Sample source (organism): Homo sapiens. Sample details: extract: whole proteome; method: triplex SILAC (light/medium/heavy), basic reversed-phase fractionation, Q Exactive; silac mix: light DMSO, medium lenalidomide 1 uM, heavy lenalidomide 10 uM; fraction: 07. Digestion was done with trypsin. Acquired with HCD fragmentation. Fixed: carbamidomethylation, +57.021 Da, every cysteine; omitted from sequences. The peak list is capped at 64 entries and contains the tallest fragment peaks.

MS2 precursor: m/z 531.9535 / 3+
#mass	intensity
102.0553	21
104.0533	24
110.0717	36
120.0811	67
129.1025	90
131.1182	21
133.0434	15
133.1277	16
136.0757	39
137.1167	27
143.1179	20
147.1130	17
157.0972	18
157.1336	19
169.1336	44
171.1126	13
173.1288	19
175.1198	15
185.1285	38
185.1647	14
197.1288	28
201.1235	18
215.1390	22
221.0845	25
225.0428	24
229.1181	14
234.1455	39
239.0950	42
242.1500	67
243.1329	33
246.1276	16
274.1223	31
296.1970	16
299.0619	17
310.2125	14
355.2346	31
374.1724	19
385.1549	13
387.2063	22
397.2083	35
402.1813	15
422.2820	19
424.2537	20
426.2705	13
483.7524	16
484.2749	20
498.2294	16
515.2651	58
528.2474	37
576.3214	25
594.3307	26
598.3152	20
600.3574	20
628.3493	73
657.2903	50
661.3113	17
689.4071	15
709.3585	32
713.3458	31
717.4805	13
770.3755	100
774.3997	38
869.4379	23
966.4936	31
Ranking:
1. LQLCLPVLEMYSK (0.99)
PTMs: only the fixed ones; Elemental formula: C72H120N16O20S2; Calculated mass: 1592.8306 Da; Precursor mass error: +5.0 ppm; Taxon: Homo sapiens; Precursor neutral mass: 1592.839 Da
Peak assignments: 147.1130 y1 +K, 234.1455 y2 +S, 397.2083 y3 +Y, 528.2474 y4 +M, 657.2903 y5 +E, 770.3755 y6 +L, 869.4379 y7 +V, 966.4936 y8 +P, 483.7524 y8++, 242.1500 b2 +LQ, 355.2346 b3 +L, 515.2651 b4 +C, 628.3493 b5 +L, 129.1025 y1-H2O, 600.3574 a5, 310.2125 int(LPV), 374.1724 int(LEM), 387.2063 int(LCL), 402.1813 int(QLC), 102.0553 immonium E, 104.0533 immonium M, 133.0434 immonium C(cam), 136.0757 immonium Y